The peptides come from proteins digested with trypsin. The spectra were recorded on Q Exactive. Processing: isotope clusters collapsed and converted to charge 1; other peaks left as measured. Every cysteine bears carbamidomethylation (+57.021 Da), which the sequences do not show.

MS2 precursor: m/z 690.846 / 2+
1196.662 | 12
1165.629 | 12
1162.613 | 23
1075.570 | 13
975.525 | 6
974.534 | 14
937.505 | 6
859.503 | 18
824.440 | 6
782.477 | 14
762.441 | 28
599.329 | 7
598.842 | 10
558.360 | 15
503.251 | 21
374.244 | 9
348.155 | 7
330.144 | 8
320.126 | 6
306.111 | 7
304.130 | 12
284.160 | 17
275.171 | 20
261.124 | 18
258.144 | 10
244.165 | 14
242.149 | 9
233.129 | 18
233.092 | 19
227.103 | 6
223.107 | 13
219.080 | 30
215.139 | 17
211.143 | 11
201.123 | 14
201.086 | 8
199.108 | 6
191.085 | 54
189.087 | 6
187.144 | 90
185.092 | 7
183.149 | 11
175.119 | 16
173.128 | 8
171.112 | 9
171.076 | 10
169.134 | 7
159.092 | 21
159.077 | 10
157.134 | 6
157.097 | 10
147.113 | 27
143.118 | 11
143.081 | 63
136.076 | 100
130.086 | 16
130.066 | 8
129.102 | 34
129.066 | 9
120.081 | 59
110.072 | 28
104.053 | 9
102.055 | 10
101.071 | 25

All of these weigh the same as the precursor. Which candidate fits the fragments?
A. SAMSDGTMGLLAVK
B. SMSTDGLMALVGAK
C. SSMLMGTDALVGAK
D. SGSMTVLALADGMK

B

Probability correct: 0.99
Fragment matches:
m/z 147.11: y1
m/z 275.17: y3
m/z 558.36: y6
m/z 859.50: y9
m/z 974.53: y10
m/z 1075.57: y11
m/z 1162.61: y12
m/z 219.08: b2
m/z 306.11: b3
m/z 129.10: y1-H2O
m/z 130.09: y1-NH3
m/z 201.12: y2-NH3
m/z 258.14: y3-NH3
m/z 191.09: a2
m/z 320.13: int. MST
m/z 104.05: immonium M